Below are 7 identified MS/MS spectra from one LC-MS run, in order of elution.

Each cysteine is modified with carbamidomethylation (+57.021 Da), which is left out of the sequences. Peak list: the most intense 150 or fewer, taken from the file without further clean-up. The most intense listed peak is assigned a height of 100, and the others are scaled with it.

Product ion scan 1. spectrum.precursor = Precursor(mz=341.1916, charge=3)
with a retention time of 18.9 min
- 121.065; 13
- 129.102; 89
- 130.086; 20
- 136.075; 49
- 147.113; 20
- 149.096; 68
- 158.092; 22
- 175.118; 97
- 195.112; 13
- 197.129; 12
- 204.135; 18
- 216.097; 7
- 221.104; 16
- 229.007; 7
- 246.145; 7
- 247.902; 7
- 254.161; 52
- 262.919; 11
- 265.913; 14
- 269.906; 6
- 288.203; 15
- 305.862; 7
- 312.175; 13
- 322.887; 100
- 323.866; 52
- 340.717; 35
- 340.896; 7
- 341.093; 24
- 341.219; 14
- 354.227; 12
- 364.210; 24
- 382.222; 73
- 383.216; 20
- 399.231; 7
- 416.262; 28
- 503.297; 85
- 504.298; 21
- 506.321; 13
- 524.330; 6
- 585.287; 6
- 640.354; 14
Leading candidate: RPQHSQLR
How sure: 99%
Chemical formula: C42H72N18O12
Calculated monoisotopic mass: 1020.5577 Da
Error: -4.6 ppm
Backbone bonds with an ion: 6 of 7
Protein match: Brefeldin A-inhibited guanine nucleotide-exchange protein 2 (Arfgef2, Q7TSU1)
Residues: 26-33
Organism: Rattus norvegicus
Measured neutral mass: 1020.553 Da
Explained peaks:
- y1-17, 158.092
- y1, 175.118
- int SQ, 216.097
- b2, 254.161
- y2, 288.203
- a3, 354.227
- b3-18, 364.210
- b3, 382.222
- y3-17, 399.231
- y3, 416.262
- y4, 503.297
- y4+i, 504.298
- y5, 640.354

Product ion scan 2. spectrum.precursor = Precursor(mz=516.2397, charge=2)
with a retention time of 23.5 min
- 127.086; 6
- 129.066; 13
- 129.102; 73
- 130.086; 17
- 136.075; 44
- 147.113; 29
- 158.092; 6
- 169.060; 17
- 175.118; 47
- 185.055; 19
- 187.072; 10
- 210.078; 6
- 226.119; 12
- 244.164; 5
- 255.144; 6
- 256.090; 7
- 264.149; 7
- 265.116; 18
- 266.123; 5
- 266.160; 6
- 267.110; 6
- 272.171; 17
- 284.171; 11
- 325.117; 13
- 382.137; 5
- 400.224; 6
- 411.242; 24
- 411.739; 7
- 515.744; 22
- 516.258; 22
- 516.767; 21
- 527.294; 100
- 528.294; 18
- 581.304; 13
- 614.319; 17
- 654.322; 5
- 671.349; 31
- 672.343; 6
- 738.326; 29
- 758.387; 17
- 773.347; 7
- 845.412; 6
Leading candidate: EGSSGSPGTPR
How sure: 99%
Chemical formula: C40H66N14O18
Calculated monoisotopic mass: 1030.4680 Da
Error: -3.0 ppm
Backbone bonds with an ion: 7 of 10
Protein match: RCG35999, isoform CRA_b (Smtn, A6IKC2)
Residues: 780-790
Organism: Rattus norvegicus
Measured neutral mass: 1030.465 Da
Explained peaks:
- y1-17, 158.092
- b2-18, 169.060
- y1, 175.118
- b2, 187.072
- y2-17, 255.144
- b3-18, 256.090
- y5(2+), 264.149
- y2, 272.171
- y5, 527.294
- y5+i, 528.294
- y6, 614.319
- y7-17, 654.322
- y7, 671.349
- y8, 758.387
- y9, 845.412

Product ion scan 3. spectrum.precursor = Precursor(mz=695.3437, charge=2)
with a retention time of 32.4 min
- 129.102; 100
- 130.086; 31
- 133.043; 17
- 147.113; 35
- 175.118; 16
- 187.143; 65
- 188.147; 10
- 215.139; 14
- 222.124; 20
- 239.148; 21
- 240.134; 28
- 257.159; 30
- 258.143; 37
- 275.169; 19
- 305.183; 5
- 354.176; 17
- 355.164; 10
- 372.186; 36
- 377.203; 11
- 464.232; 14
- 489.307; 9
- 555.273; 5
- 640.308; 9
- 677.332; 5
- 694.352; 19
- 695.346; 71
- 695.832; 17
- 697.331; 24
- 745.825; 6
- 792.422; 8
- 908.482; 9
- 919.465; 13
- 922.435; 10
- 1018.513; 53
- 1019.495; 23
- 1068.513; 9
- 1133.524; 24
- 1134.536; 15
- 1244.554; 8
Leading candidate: KQDPETNLSTEK
How sure: 99%
Chemical formula: C57H96N16O24
Calculated monoisotopic mass: 1388.6783 Da
Error: -3.9 ppm
Backbone bonds with an ion: 6 of 11
Measured neutral mass: 1388.673 Da
Explained peaks:
- y1-18, 129.102
- y1-17, 130.086
- y1, 147.113
- b2-18, 239.148
- b2-17, 240.134
- b2, 257.159
- y2-18, 258.143
- b3-18, 354.176
- b3-17, 355.164
- b3, 372.186
- y3, 377.203
- y4, 464.232
- int PETNL, 555.273
- precursor(2+), 695.346
- y7, 792.422
- y9, 1018.513
- y10, 1133.524
- y10+i, 1134.536
- y11-17, 1244.554

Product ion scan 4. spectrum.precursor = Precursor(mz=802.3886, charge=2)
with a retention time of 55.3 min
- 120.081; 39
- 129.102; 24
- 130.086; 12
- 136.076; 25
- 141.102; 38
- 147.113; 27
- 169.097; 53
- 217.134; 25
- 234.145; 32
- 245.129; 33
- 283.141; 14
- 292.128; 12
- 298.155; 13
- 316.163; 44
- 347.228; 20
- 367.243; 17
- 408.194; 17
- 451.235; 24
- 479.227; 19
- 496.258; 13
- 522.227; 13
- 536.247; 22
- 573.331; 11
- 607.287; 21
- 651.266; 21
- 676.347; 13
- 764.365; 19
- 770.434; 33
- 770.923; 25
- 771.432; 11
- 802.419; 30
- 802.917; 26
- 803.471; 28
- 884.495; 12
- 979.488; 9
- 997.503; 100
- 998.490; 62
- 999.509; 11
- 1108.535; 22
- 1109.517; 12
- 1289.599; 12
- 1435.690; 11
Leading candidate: APFYQPSHAEELSK
How sure: 99%
Chemical formula: C73H106N18O23
Calculated monoisotopic mass: 1602.7678 Da
Error: -3.2 ppm
Backbone bonds with an ion: 8 of 13
Protein match: Ectonucleotide pyrophosphatase/phosphodiesterase family member 3 (Enpp3, P97675)
Residues: 545-558
Organism: Rattus norvegicus
Measured neutral mass: 1602.763 Da
Explained peaks:
- Imm-F, 120.081
- y1-18, 129.102
- y1-17, 130.086
- Imm-Y, 136.076
- a2, 141.102
- y1, 147.113
- b2, 169.097
- int PF-28, 217.134
- y2, 234.145
- int PF, 245.129
- int YQ, 292.128
- b3-18, 298.155
- b3, 316.163
- y3, 347.228
- int PFY, 408.194
- a4, 451.235
- b4, 479.227
- int PSHAE, 522.227
- int PFYQ, 536.247
- b5, 607.287
- y6, 676.347
- y9-18, 979.488
- y9, 997.503
- y10-17, 1108.535
- y12, 1435.690

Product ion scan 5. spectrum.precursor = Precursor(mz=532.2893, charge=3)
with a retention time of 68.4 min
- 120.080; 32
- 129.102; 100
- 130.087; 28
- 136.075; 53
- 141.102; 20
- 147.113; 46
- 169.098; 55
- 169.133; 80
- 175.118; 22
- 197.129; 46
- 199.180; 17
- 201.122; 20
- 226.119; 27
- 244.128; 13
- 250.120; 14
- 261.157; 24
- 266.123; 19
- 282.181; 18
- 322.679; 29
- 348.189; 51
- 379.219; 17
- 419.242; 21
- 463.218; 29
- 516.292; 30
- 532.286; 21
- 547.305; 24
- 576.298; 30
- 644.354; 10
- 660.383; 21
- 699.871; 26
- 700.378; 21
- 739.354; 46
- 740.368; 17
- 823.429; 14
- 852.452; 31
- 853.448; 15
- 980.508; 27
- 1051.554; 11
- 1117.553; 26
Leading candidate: VPPAIHQLYLDSNK
How sure: 99%
Chemical formula: C73H115N19O21
Calculated monoisotopic mass: 1593.8515 Da
Error: -3.4 ppm
Backbone bonds with an ion: 10 of 13
Protein match: Prolargin (Prelp, Q9EQP5)
Residues: 235-248
Organism: Rattus norvegicus
Measured neutral mass: 1593.846 Da
Explained peaks:
- y1-18, 129.102
- y1-17, 130.087
- Imm-Y, 136.075
- int PA-28, 141.102
- y1, 147.113
- int PA, 169.098
- a2, 169.133
- b2, 197.129
- y2-17, 244.128
- y2, 261.157
- int PAI, 282.181
- y3, 348.189
- int PAIH, 419.242
- y4, 463.218
- int PPAIH, 516.292
- y5, 576.298
- int PPAIHQ, 644.354
- int PAIHQL, 660.383
- y12(2+), 699.871
- y12(2+)+i, 700.378
- y6, 739.354
- y7, 852.452
- y7+i, 853.448
- y8, 980.508
- y9, 1117.553

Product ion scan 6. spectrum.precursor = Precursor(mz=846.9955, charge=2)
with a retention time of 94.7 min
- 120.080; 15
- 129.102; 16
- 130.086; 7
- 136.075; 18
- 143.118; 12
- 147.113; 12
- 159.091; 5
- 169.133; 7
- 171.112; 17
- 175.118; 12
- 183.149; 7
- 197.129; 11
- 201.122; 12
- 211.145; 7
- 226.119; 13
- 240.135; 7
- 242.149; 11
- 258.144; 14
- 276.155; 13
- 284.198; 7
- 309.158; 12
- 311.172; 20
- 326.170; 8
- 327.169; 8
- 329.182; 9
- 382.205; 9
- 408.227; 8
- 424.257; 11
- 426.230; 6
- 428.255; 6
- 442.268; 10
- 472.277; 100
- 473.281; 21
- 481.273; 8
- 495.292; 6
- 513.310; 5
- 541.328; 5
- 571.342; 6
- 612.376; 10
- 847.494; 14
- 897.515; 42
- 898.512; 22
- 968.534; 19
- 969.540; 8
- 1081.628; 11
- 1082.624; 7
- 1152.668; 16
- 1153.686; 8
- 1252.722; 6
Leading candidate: GLLSAVALAPQTVPVEK
How sure: 99%
Chemical formula: C77H133N19O23
Calculated monoisotopic mass: 1691.9822 Da
Error: -3.4 ppm
Backbone bonds with an ion: 11 of 16
Protein match: Nascent polypeptide associated complex subunit alpha (Naca, M0R9L0)
Residues: 1807-1823
Organism: Rattus norvegicus
Measured neutral mass: 1691.976 Da
Explained peaks:
- y1-18, 129.102
- y1-17, 130.086
- a2, 143.118
- y1, 147.113
- int VP-28, 169.133
- b2, 171.112
- int VP, 197.129
- int LS, 201.122
- int PQ, 226.119
- int AVA, 242.149
- y2-18, 258.144
- y2, 276.155
- b3, 284.198
- int PQT-18, 309.158
- int QTV-18, 311.172
- int PVE, 326.170
- int PQT, 327.169
- int QTV, 329.182
- b5-18, 424.257
- b5, 442.268
- y4, 472.277
- y4+i, 473.281
- b6, 541.328
- y5, 571.342
- b7, 612.376
- y8, 897.515
- y8+i, 898.512
- y9, 968.534
- y9+i, 969.540
- y10, 1081.628
- y10+i, 1082.624
- y11, 1152.668

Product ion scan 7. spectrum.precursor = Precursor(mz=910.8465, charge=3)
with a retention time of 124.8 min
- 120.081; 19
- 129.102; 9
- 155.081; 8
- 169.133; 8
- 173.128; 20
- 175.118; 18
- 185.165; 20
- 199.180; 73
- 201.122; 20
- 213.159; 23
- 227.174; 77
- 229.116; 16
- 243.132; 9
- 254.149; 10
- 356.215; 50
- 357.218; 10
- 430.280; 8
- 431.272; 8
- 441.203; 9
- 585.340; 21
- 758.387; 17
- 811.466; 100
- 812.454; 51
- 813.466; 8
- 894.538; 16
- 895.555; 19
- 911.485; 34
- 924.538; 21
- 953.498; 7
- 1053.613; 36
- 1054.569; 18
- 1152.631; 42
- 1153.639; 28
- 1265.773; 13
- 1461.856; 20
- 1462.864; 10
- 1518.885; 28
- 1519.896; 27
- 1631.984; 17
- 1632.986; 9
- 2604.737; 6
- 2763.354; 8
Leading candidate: LIEVGPSGAQFLGPVIVEIPHFAALR
How sure: 90%
Chemical formula: C129H204N32O33
Calculated monoisotopic mass: 2729.5269 Da
Error: -3.4 ppm
Backbone bonds with an ion: 10 of 25
Protein match: Ankyrin 2 (Ank2, F1M5N3)
Residues: 1026-1051
Organism: Rattus norvegicus
Measured neutral mass: 2729.518 Da
Explained peaks:
- Imm-F, 120.081
- int GP, 155.081
- y1, 175.118
- int VI-28, 185.165
- a2, 199.180
- int EV-28, 201.122
- int VI, 213.159
- b2, 227.174
- int EV, 229.116
- int IE, 243.132
- int VGP, 254.149
- b3, 356.215
- b3+i, 357.218
- y4, 430.280
- y7, 811.466
- y8, 924.538
- y10, 1152.631
- y10+i, 1153.639
- y13, 1461.856
- y13+i, 1462.864
- y14, 1518.885
- y14+i, 1519.896
- y15, 1631.984
- y15+i, 1632.986

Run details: Source species: Rattus norvegicus. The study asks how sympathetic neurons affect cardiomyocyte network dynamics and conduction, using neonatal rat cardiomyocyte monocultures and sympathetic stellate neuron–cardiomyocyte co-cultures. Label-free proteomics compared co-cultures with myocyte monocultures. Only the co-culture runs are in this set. Enzyme used for proteolysis: trypsin. The measurements were made on Q Exactive.